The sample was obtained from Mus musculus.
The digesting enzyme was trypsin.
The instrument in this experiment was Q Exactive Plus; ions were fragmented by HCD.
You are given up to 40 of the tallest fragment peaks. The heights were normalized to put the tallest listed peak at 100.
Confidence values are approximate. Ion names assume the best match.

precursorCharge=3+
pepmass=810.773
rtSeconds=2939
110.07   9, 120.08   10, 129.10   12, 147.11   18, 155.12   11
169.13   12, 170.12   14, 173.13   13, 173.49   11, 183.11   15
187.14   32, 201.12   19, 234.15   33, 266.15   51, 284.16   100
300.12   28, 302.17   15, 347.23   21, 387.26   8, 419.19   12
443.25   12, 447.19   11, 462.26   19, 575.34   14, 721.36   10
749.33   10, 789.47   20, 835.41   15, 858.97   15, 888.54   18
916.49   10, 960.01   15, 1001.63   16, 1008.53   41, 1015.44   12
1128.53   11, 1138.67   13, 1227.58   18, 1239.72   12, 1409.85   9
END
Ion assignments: 147.11 y1 +K | 234.15 y2 +S | 347.23 y3 +L | 462.26 y4 +D | 575.34 y5 +L | 789.47 y6 +K[hydroxyisobutyryl] | 888.54 y7 +V | 1001.63 y8 +L | 1138.67 y9 +H | 1239.72 y10 +T | 1409.85 y12 +GL | 858.97 y14^2 +FC[Carbamidomethyl] | 916.49 y15^2 +D | 960.01 y16^2 +S | 1008.53 y17^2 +P | 201.12 b2 +LS | 302.17 b3 +T | 129.10 y1-18 | 183.11 b2-18 | 284.16 b3-18 | 173.13 a2 | 300.12 int PSD | 443.25 int K[hydroxyisobutyryl]LD | 447.19 int PSDF | 110.07 immonium H | 120.08 immonium F
Rank 1: LSTLPSDFC[Carbamidomethyl]GLTHLVK[hydroxyisobutyryl]LDLSK
Probability: 90%
Mods: carbamidomethylation on C9 and hydroxyisobutyrylation on K16
Cleavages seen: 17 of 20
Source protein: Leucine-rich repeat-containing protein 59 (Lrrc59, Q922Q8)
Residues: 51-71
Protein's organism: Mus musculus
Measured neutral mass: 2429.297 Da